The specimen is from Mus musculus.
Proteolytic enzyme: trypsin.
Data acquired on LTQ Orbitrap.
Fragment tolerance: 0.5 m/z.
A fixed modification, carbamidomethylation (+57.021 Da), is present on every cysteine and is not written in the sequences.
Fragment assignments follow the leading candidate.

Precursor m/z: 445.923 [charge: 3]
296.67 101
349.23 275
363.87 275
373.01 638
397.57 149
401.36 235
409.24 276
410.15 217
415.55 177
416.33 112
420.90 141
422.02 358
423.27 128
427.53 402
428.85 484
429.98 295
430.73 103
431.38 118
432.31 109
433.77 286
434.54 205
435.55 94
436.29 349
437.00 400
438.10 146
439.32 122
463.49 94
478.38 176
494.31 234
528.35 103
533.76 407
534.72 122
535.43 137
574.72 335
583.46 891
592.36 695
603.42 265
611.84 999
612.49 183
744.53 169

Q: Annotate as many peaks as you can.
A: y6^2+ at 296.67; y3 at 349.23; b7^2+ at 373.01; b8^2+ at 401.36; y4 at 478.38; b10^2+ at 494.31; y10^2+ at 533.76; y5 at 535.43; y11^2+ at 583.46; y6 at 592.36; y12^2+ at 611.84; b7 at 744.53

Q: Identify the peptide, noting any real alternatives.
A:
  LGVR[Label:13C(6)]PSQGGEAPR[Label:13C(6)], probability 0.99

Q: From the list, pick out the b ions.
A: b7, b8 and b10.